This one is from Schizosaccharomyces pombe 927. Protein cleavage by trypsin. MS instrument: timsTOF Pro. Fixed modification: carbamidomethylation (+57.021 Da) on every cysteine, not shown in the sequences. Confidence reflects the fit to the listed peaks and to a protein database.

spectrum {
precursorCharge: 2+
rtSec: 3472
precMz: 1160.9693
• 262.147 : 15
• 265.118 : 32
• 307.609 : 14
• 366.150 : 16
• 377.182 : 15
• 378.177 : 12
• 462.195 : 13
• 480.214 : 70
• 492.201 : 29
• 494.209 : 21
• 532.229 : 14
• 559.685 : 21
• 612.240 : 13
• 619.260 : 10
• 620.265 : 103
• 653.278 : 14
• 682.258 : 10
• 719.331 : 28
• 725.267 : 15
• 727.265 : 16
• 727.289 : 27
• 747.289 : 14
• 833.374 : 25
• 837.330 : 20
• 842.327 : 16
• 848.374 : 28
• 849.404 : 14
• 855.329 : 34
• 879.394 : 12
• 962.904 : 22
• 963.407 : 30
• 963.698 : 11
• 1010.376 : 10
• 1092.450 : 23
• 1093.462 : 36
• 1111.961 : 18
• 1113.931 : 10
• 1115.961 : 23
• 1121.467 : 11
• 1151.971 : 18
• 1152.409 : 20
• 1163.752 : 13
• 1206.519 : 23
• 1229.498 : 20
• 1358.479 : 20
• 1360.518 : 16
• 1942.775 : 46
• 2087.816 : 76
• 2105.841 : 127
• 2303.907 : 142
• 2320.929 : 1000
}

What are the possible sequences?
NTYTCSQTCLEDEVQDDSR
How sure: 99%

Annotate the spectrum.
2320.929 -> precursor, 2105.841 -> y17, 620.265 -> y5, 2087.816 -> y17-H2O, 480.214 -> b4, 1942.775 -> y16, 855.329 -> b7, 963.407 -> y8, 492.201 -> y4, 719.331 -> y6, 848.374 -> y7, 1092.450 -> y9, 962.904 -> y16-H2O^2, 837.330 -> b7-H2O, 1229.498 -> b10, 1151.971 -> precursor-H2O^2, 727.265 -> b6, 377.182 -> y3, 262.147 -> y2, 462.195 -> b4-H2O

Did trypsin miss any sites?
No, none.